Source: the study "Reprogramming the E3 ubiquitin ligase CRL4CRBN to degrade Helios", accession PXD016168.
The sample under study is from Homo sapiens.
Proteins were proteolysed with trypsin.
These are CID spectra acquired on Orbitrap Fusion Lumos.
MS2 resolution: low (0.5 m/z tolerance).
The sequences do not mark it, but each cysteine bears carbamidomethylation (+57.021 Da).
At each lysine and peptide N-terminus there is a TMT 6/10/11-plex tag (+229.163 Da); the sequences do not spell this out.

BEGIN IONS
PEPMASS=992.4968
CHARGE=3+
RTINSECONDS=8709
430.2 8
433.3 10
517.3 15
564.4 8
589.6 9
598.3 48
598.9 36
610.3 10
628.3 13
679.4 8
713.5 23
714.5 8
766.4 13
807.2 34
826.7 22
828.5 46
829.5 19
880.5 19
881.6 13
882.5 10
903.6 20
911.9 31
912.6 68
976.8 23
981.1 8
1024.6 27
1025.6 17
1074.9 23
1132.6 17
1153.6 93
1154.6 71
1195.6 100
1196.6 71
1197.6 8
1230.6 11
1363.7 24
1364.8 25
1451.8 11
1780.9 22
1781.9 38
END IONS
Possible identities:
* SLSPVDPVEPISNSEPSMNSDMGK - 0.99
Chemical formula: C120[13C]8H209N29[15N]2O45S2
Calculated monoisotopic mass: 2974.4669 Da
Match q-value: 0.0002
Precursor neutral mass: 2974.469 Da
Peak labels:
  433.3 y2
  564.4 y3
  679.4 y4
  766.4 y5
  880.5 y6
  1195.6 y9
  598.3 y9^2
  807.2 y13^2
  911.9 y15^2
  976.8 y16^2
  1074.9 y18^2
  1230.6 y21^2
  430.2 b2
  517.3 b3
  713.5 b5
  828.5 b6
  1024.6 b8
  1153.6 b9
  1363.7 b11
  826.7 b14^2
  1780.9 b15
  714.5 b5 iso1
  829.5 b6 iso1
  881.6 y6 iso1
  1025.6 b8 iso1
  1154.6 b9 iso1
  1196.6 y9 iso1
  1364.8 b11 iso1